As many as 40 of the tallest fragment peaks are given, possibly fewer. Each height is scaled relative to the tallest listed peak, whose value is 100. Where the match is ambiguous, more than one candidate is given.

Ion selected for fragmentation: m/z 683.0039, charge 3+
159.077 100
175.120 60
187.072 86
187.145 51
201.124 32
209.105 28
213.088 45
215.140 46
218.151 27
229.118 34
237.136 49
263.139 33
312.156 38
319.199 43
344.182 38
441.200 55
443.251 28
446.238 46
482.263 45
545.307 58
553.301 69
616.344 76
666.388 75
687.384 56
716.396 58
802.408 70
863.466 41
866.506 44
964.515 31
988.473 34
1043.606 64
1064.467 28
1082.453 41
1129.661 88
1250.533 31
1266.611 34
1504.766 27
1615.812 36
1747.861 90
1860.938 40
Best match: DALDQTGHEDVSILAYTAK (near certain)
Modifications: none; Precursor mass error: -0.3 ppm; Matched intensity: 40%; Bond coverage: 10 of 18; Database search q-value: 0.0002; Taxon: Streptomyces rimosus; Neutral mass: 2045.990 Da; Order not fixed by the main ion series: D1-A2, D4-Q5, T6-D10, S12-I13, A18-K19
Peak assignments:
m/z 159.077: a2
m/z 1747.861: y16
m/z 187.072: b2
m/z 666.388: y6
m/z 553.301: y5
m/z 482.263: y4
m/z 866.506: y8
m/z 319.199: y3
m/z 1082.453: b10
m/z 1860.938: y17
m/z 1615.812: y15-NH3
m/z 201.124: y2-NH3
m/z 1250.533: b12-H2O
m/z 218.151: y2
m/z 1504.766: y14

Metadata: Sample source (organism): Streptomyces rimosus subsp. rimosus. Protein cleavage by trypsin. Data acquired on Q Exactive HF. Note that fragments of known charge are reported as if singly charged.